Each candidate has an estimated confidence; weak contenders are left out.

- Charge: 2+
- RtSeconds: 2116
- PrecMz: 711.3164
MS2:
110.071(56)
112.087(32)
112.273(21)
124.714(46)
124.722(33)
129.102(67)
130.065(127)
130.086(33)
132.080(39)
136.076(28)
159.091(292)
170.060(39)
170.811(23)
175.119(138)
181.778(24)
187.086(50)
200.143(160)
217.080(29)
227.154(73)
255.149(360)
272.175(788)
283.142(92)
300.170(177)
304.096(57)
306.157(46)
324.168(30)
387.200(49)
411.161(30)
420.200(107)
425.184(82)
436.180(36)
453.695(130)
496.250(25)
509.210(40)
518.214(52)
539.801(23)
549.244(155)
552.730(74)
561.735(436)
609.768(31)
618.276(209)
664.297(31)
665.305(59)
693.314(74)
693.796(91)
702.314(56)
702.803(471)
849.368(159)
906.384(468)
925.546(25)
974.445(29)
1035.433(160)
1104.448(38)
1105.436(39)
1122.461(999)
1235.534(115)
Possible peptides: {"WLSEGHYENMR": "99%"}
Modifications: none | Chemical formula: C62H88N18O19S | Mass error: -0.8 ppm | Intensity explained: 77% | Neutral mass: 1420.618 Da | Stretches of unproven order: H6-Y7
Annotation: 110.071 (imm H); 112.087 (imm R-NH3); 136.076 (imm Y); 159.091 (imm W); 175.119 (y1); 217.080 (SE internal); 272.175 (a2); 300.170 (b2); 306.157 (y2); 387.200 (b3); 411.161 (SEGH internal); 420.200 (y3); 425.184 (y6 2+); 453.695 (y7 2+); 509.210 (y8-H2O 2+); 518.214 (y8 2+); 549.244 (y4); 552.730 (y9-H2O 2+); 561.735 (y9 2+); 609.768 (y10-NH3 2+); 618.276 (y10 2+); 702.314 (precursor-H2O 2+); 702.803 (precursor-NH3 2+); 849.368 (y6); 906.384 (y7); 1035.433 (y8); 1104.448 (y9-H2O); 1105.436 (y9-NH3); 1122.461 (y9); 1235.534 (y10)

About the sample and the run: The sample was prepared from Maribacter sp. MAR_2009_72. The sample: strain: MAR_2009_72 (DSM 29384); material: cells; medium: HaHa_100V with 0.3 g/L casamino acids; treatment: galactose; dose: 2 g/L; time: harvest at OD600 0.25. Digested with trypsin. Recorded with HCD fragmentation (instrument: Q Exactive HF).